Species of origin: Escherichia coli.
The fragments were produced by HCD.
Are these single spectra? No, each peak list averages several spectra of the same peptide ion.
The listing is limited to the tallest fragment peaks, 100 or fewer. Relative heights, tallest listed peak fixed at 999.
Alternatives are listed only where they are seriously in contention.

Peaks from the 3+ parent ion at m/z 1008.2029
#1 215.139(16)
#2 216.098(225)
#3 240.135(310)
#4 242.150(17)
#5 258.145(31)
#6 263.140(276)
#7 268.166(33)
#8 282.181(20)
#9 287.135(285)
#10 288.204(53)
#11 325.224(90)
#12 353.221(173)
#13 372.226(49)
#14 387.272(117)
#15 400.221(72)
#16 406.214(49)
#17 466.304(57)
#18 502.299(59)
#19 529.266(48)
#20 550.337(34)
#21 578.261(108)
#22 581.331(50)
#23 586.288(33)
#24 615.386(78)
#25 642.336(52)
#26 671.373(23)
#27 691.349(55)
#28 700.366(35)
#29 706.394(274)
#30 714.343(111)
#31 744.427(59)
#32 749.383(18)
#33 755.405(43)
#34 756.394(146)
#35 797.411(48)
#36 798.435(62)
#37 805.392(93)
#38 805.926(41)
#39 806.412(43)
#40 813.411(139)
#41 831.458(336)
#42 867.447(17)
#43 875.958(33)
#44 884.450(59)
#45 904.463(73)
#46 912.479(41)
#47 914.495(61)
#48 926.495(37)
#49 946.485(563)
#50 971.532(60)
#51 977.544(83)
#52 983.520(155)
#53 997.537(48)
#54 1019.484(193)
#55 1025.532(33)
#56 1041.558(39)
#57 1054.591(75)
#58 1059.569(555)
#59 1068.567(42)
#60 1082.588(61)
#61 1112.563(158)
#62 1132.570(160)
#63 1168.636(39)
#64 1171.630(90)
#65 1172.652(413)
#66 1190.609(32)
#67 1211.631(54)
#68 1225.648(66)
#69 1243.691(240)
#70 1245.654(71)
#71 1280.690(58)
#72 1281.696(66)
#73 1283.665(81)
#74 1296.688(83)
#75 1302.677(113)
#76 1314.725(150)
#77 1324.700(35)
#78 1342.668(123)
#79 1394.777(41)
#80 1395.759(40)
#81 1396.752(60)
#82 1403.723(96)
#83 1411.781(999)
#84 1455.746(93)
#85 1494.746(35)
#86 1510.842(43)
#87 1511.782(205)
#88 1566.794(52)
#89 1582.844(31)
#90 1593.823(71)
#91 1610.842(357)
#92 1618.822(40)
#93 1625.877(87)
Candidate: SQAIEGLVK[+58.0055]ANDIDVPAALIDSEIDVLR - 99%
Formula: C131H220N34O47
Calculated monoisotopic mass: 3021.5870 Da
Cleavages seen: 20 of 27
From protein: Trigger factor (tig, P0A850)
Location: 288-315
Peak labels:
| m/z | ion |
|---|---|
| 216.098 | b(2) |
| 240.135 | int. PAA |
| 258.145 | int. K[+58.0055]A |
| 268.166 | int. VPA |
| 287.135 | b(3) |
| 288.204 | y(2) |
| 353.221 | int. PAAL |
| 372.226 | a(4) |
| 387.272 | y(3) |
| 400.221 | b(4) |
| 466.304 | int. PAALI |
| 502.299 | y(4) |
| 529.266 | b(5) |
| 581.331 | int. PAALID |
| 586.288 | b(6) |
| 615.386 | y(5) |
| 706.394 | y(13)^2 |
| 744.427 | y(6) |
| 797.411 | b(15)-H2O^2 |
| 798.435 | b(8) |
| 806.412 | b(15)^2 |
| 831.458 | y(7) |
| 946.485 | y(8) |
| 1041.558 | y(9)-H2O |
| 1059.569 | y(9) |
| 1172.652 | y(10) |
| 1243.691 | y(11) |
| 1314.725 | y(12) |
| 1411.781 | y(13) |
| 1494.746 | b(14)-H2O |
| 1510.842 | y(14) |
| 1593.823 | b(15)-H2O |
| 1625.877 | y(15) |